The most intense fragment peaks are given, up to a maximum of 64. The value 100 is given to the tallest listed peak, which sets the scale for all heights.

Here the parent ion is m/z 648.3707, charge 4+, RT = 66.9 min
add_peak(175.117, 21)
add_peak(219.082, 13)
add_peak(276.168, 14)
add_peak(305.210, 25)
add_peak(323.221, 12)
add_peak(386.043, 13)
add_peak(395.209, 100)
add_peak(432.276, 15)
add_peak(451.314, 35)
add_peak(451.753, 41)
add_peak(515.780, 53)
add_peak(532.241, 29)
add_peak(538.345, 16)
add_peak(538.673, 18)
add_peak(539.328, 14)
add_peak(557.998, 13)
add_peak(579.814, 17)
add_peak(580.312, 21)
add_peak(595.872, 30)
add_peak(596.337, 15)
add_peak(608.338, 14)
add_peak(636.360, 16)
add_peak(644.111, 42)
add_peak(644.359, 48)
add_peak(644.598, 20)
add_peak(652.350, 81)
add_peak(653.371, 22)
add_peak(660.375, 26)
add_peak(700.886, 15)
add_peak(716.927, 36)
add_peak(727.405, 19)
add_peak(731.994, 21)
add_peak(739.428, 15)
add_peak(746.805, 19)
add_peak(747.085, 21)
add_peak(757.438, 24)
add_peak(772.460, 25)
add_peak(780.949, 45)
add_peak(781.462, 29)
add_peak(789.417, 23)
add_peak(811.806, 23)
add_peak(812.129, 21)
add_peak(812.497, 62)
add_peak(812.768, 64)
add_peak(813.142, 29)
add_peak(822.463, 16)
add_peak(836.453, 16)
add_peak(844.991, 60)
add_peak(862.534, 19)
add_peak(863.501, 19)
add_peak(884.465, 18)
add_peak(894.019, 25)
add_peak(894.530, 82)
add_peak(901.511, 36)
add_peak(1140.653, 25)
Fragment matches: 175.117 = y1, 305.210 = intact tag, 395.209 = b4 2+, 451.753 = b5 2+, 515.780 = b6 2+, 539.328 = y6 2+, 579.814 = b7 2+, 580.312 = b7 2+ 13C, 595.872 = y7 2+, 636.360 = b8 2+, 644.111 = parent-NH3 4+, 644.359 = parent-NH3 4+ 13C, 652.350 = b3, 660.375 = y8 2+, 700.886 = b9 2+, 716.927 = y9 2+, 772.460 = y10-NH3 2+, 780.949 = y10 2+, 789.417 = b4, 844.991 = y11 2+, 901.511 = y12 2+
ID: (+304.21)-AFEHLQQLELIK(+304.21)PMER
Probability: 99%
Alternative assignments: n/a
Monoisotopic mass: 2589.4598 Da | Precursor mass error: -2.4 ppm | Matched intensity: 49% | Observed mass: 2589.454 Da | Residues whose order the peaks leave open: A1-E3, I11-E15

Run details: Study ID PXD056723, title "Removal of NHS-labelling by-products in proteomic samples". Species listed for the study: Homo sapiens and Bos taurus. Sample conditions: strain: Expi293; material: cell line tryptic peptides; treatment: Tris quench. The proteins underwent trypsin digestion. Acquisition details: instrument Orbitrap Ascend, fragmentation HCD.